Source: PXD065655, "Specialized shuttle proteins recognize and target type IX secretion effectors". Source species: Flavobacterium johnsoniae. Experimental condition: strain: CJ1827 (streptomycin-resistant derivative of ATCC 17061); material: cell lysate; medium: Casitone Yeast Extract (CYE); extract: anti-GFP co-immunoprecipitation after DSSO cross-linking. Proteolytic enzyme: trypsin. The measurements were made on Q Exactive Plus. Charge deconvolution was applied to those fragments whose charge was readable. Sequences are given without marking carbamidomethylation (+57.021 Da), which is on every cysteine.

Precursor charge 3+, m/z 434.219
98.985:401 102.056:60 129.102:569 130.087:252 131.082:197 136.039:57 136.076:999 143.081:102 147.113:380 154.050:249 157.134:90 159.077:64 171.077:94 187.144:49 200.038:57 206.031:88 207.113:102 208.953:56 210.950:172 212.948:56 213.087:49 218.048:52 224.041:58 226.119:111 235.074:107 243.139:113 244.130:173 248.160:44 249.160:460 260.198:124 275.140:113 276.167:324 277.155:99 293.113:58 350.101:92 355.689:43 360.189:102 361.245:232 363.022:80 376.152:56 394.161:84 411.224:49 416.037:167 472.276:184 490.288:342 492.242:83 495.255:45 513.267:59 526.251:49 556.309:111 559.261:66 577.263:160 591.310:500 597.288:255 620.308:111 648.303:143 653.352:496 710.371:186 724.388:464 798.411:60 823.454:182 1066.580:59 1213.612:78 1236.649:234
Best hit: SM[Oxidation]DKVAYETLK [high, 99%]
Formula: C56H93N13O20S
Theoretical neutral mass: 1299.6381 Da
Share of listed intensity explained: 52%
Bonds covered: 10 of 10
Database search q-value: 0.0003
Taxon: Flavobacterium johnsoniae
Observed mass: 1299.635 Da
Peak labels: 102.06 immonium E, 129.10 y1-H2O, 130.09 y1-NH3, 136.08 immonium Y, 147.11 y1, 171.08 b2-CH4SO, 235.07 b2, 244.13 int DK, 260.20 y2, 293.11 int YE, 350.10 b3, 361.25 y3, 376.15 int YET-H2O, 394.16 int YET, 472.28 y4-H2O, 490.29 y4, 513.27 b5-CH4SO, 559.26 b5-H2O, 577.26 b5, 620.31 a6, 648.30 b6, 653.35 y5, 724.39 y6, 823.45 y7, 1066.58 y9, 1213.61 y10